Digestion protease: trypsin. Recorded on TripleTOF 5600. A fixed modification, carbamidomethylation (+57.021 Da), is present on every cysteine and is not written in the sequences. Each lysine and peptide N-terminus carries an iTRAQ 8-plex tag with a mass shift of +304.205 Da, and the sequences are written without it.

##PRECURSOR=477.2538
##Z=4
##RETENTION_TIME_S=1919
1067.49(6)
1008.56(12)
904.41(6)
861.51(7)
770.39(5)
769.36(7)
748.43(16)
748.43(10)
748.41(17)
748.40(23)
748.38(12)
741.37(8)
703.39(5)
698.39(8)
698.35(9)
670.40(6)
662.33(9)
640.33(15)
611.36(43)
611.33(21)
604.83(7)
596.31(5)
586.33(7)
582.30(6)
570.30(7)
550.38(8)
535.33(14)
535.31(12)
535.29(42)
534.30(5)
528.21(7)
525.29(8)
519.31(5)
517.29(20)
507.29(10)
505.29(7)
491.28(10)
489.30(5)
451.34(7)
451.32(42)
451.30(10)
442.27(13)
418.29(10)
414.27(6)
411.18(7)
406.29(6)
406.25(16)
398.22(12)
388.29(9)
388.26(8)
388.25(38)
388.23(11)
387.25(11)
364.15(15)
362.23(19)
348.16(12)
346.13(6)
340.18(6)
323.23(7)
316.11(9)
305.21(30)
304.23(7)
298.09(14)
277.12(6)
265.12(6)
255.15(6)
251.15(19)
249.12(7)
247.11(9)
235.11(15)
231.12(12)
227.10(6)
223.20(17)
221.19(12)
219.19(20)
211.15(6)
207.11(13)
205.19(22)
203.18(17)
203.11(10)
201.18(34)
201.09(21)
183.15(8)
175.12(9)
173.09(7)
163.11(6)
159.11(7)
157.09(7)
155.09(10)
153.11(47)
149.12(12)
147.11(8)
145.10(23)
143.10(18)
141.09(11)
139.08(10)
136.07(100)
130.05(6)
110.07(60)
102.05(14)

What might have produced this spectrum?
TEYAEFLHCK (firm, 99%)

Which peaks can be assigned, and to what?
102.05 imm. E, 110.07 imm. H, 136.07 imm. Y, 348.16 internal AEF, 364.15 internal EYA, 398.22 internal FLH, 451.32 y1, 517.29 b2-H2O, 535.31 b2, 596.31 y7-NH3^2+, 604.83 y7^2+, 611.36 y2, 748.41 y3, 861.51 y4, 1008.56 y5

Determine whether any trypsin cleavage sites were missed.
There are none.

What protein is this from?
dynamin GTPase (DNM2, A0ABI8AL26), residues 78 to 87; the same sequence is also encoded elsewhere (other genes: 2).